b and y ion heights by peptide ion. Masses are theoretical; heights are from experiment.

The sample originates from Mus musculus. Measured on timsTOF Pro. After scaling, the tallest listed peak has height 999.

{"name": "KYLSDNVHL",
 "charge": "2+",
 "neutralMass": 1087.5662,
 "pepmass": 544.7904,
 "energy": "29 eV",
 "masses": [820.420, 960.479, 797.415, 684.331, 597.299, 607.309, 405.250, 721.352, 368.229, 492.282, 482.272, 957.479],
 "heights": [999, 679, 666, 526, 428, 350, 345, 284, 234, 230, 189, 177],
 "assignment": ["b7", "y8", "y7", "y6", "y5", "b5", "b3", "b6", "y3", "b4", "y4", "b8"]}

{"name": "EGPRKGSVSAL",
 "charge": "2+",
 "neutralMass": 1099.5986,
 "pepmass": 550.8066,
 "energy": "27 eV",
 "masses": [811.442, 389.239, 440.225, 712.374, 661.388, 625.342, 914.542, 568.320, 898.474, 969.511],
 "heights": [999, 855, 789, 762, 749, 710, 710, 670, 552, 539],
 "assignment": ["b8", "y4", "b4", "b7", "y7", "b6", "y9", "b5", "b9", "b10"]}

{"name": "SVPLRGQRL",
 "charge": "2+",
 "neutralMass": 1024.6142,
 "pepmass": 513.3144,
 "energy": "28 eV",
 "masses": [473.283, 839.521, 738.426, 610.367, 553.346, 416.262, 629.384, 742.468, 938.589],
 "heights": [999, 937, 386, 342, 338, 266, 222, 173, 169],
 "assignment": ["y4", "y7", "b7", "b6", "b5", "y3", "y5", "y6", "y8"]}

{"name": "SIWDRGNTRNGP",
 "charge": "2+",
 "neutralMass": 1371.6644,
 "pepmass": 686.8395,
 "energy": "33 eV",
 "masses": [715.352, 544.284, 829.395, 658.331, 715.348, 658.327, 502.230],
 "heights": [999, 813, 767, 709, 511, 500, 430],
 "assignment": ["b6", "y5", "b7", "b5", "y7", "y6", "b4"]}

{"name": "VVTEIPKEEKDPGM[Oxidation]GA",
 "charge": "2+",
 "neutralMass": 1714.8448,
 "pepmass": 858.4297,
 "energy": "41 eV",
 "masses": [429.234, 448.186, 820.351, 300.192, 351.133, 1025.551, 542.318, 949.393, 563.213],
 "heights": [999, 825, 813, 616, 546, 488, 395, 395, 349],
 "assignment": ["b4", "y5", "y8", "b3", "y4", "b9", "b5", "y9", "y6"]}

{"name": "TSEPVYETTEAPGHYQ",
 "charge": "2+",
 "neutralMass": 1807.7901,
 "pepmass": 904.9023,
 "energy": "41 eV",
 "masses": [601.273, 415.182, 677.314, 801.353, 318.130, 672.310, 514.251, 806.357, 902.400, 907.404, 1008.452, 1003.448],
 "heights": [999, 708, 541, 524, 500, 433, 408, 375, 350, 341, 308, 75],
 "assignment": ["y5", "b4", "b6", "y7", "b3", "y6", "b5", "b7", "y8", "b8", "b9", "y9"]}

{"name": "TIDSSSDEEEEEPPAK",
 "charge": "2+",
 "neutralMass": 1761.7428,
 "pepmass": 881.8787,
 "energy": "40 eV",
 "masses": [591.262, 330.166, 412.255, 670.341, 417.198, 706.289, 315.203, 799.383, 964.374, 835.332, 541.298, 1057.468, 1093.417, 928.426, 504.230],
 "heights": [999, 784, 770, 599, 592, 533, 474, 474, 407, 377, 333, 237, 185, 148, 67],
 "assignment": ["b6", "b3", "y4", "y6", "b4", "b7", "y3", "y7", "b9", "b8", "y5", "y9", "b10", "y8", "b5"]}

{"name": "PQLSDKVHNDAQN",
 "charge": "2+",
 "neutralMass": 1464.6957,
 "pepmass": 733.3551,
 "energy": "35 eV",
 "masses": [426.235, 339.203, 905.484, 561.226, 1019.527, 541.262, 797.354, 925.449, 768.425, 669.357, 698.285, 447.183],
 "heights": [999, 886, 731, 598, 577, 525, 494, 463, 391, 319, 237, 206],
 "assignment": ["b4", "b3", "b8", "y5", "b9", "b5", "y7", "y8", "b7", "b6", "y6", "y4"]}

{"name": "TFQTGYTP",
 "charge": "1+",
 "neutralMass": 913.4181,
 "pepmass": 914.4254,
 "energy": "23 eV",
 "masses": [799.362, 535.251, 698.314, 538.251, 666.309, 478.230],
 "heights": [999, 842, 759, 518, 481, 120],
 "assignment": ["b7", "b5", "b6", "y5", "y6", "b4"]}

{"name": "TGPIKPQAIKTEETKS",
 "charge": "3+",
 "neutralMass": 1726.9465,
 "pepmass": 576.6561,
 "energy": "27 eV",
 "masses": [697.388, 616.330, 361.713, 411.714, 468.256, 906.541, 397.232, 813.957, 747.912, 822.420, 680.378, 736.920, 785.446, 369.213, 694.325, 497.308, 811.959, 793.457, 453.774, 632.867, 335.193, 464.235, 722.420, 568.345, 567.804, 1006.542, 593.278, 935.504],
 "heights": [999, 770, 659, 652, 631, 590, 576, 562, 555, 534, 513, 500, 500, 493, 493, 465, 430, 402, 395, 395, 375, 368, 354, 319, 305, 180, 173, 69],
 "assignment": ["b13++", "y11++", "b7++", "y7++", "y8++", "b9", "b8++", "y15++", "b14++", "y7", "y12++", "y13++", "y14++", "b4", "y6", "b5", "b15++", "b8", "b9++", "b12++", "y3", "y4", "b7", "b11++", "y10++", "y9", "y5", "y8"]}

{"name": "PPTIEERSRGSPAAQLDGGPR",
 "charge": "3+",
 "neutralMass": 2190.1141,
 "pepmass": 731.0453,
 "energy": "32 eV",
 "masses": [725.376, 903.461, 386.215, 981.511, 884.458, 667.330, 1047.538],
 "heights": [999, 859, 801, 697, 627, 511, 337],
 "assignment": ["b14++", "b17++", "y4", "y10", "y9", "b6", "y20++"]}

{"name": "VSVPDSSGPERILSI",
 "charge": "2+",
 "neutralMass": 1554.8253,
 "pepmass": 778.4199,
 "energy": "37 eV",
 "masses": [971.552, 1058.584, 827.499, 884.520, 332.218, 601.403, 498.256, 729.341],
 "heights": [999, 904, 771, 676, 561, 390, 333, 190],
 "assignment": ["y9", "y10", "y7", "y8", "y3", "y5", "b5", "b8"]}

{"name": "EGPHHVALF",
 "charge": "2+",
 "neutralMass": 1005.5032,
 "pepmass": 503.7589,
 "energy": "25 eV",
 "masses": [558.242, 657.310, 723.394, 728.347, 820.446, 421.183, 841.432, 586.335, 350.207],
 "heights": [999, 774, 646, 548, 466, 383, 383, 376, 323],
 "assignment": ["b5", "b6", "y6", "b7", "y7", "b4", "b8", "y5", "y3"]}

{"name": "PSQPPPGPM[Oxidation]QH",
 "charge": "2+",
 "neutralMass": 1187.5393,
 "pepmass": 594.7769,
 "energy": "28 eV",
 "masses": [876.403, 410.203, 507.256, 313.151, 1091.494, 758.383, 779.350, 682.298, 905.419],
 "heights": [999, 915, 852, 579, 547, 515, 484, 431, 400],
 "assignment": ["y8", "b4", "b5", "b3", "y10", "b8", "y7", "y6", "b9"]}